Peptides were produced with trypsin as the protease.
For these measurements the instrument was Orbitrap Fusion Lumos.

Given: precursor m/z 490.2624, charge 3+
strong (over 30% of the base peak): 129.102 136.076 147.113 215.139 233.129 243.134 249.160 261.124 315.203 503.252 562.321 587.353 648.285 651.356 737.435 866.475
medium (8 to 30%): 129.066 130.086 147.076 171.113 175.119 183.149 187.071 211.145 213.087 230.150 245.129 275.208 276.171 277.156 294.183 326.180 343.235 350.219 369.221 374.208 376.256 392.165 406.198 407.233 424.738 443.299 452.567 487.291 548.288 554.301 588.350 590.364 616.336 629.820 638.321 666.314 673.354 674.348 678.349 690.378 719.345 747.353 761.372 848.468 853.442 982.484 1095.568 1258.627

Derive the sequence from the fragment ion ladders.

Precursor m/z = 490.2624, charge = 3+, neutral mass = 1467.765 Da.

Reading from the C-terminal end, the y series starts at water plus a proton (19.018):
y1 147.113: +128.095 = K
y2 275.208: +128.095 = K
y3 376.256: +101.048 = T
y? 562.321: +186.065 = possibly W, or A + D, or E + G
y? 690.378: +128.057 = Q
y? 853.442: +163.064 = Y
y? 982.484: +129.042 = E
y? 1095.568: +113.084 = L/I
y? 1258.627: +163.059 = Y
Step from the last y ion to MH+: 210.15 = possibly L/I + P

Series: b; read from: N-terminus; start: a proton (1.007):
b2 211.145: +210.138 = possibly L/I + P
b3 374.208: +163.063 = Y
b4 487.291: +113.083 = L/I
b5 616.336: +129.045 = E

That gives <210.138>YLEYQ<186.065>TKK; these steps do not settle the rest. L = Leu or Ile.

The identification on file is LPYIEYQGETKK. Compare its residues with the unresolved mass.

Gap 210.138 -> LP (210.137)
Gap 186.065 -> GE (186.064)
Whole peptide: calculated 1467.761 Da, measured 1467.765.

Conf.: almost certain
Annotation: y1-H2O 129.10, y1-NH3 130.09, imm. Y 136.08, y1 147.11, a2 183.15, b2 211.15, y2 275.21, b3 374.21, y3 376.26, int. YIE 406.20, y11+++ 452.57, b4 487.29, int. PYIE 503.25, y9++ 548.29, y5 562.32, b5 616.34, y10++ 629.82, int. PYIEY 666.31, y6-NH3 673.35, y11++ 678.35, y6 690.38, y7 853.44, y8 982.48, y9 1095.57, y10 1258.63